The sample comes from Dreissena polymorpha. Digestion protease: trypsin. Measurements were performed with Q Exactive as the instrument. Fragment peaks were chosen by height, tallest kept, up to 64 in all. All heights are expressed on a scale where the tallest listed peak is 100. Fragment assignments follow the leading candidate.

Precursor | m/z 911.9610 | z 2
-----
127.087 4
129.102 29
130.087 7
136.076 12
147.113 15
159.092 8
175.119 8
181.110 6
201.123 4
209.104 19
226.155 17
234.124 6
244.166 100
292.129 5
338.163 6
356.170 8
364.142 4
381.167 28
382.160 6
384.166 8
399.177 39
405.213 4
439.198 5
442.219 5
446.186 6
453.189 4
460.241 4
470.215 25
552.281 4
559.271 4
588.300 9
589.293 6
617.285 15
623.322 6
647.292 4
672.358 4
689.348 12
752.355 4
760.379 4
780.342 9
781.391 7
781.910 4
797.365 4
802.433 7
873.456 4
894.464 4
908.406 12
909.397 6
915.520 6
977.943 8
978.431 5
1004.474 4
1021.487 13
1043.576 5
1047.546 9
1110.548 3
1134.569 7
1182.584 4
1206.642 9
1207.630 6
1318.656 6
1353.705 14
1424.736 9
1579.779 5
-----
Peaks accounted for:
147.113  y1 +K
244.166  y2 +P
460.241  y4 +TD
588.300  y6 +GA
689.348  y7 +T
802.433  y8 +I
915.520  y9 +L
1043.576  y10 +Q
1206.642  y11 +Y
1353.705  y12 +F
1424.736  y13 +A
399.177  b3 +NFH
470.215  b4 +A
617.285  b5 +F
780.342  b6 +Y
908.406  b7 +Q
1021.487  b8 +L
1134.569  b9 +I
129.102  y1-H2O
130.087  y1-NH3
226.155  y2-H2O
381.167  b3-H2O
453.189  b4-NH3
1004.474  b8-NH3
559.271  b9-NH3²⁺
234.124  a2
442.219  a4
589.293  a5
752.355  a6
181.110  int. HA-CO
209.104  int. HA
292.129  int. YQ
356.170  int. FHA
405.213  int. YQL
439.198  int. FYQ
552.281  int. FYQL
136.076  imm(Y)
Possible identities:
#1 NFHAFYQLITGATDPK | 0.99
Chemical formula: C85H123N21O24
Monoisotopic mass: 1821.9050 Da
Precursor error: +1.4 ppm
Source protein: Myosin ID (DPMN_061933, A0A9D4HHM2)
Protein positions: 202-217
Taxon: Dreissena polymorpha
Order taken from the database: N1-H3, G11-A12, T13-D14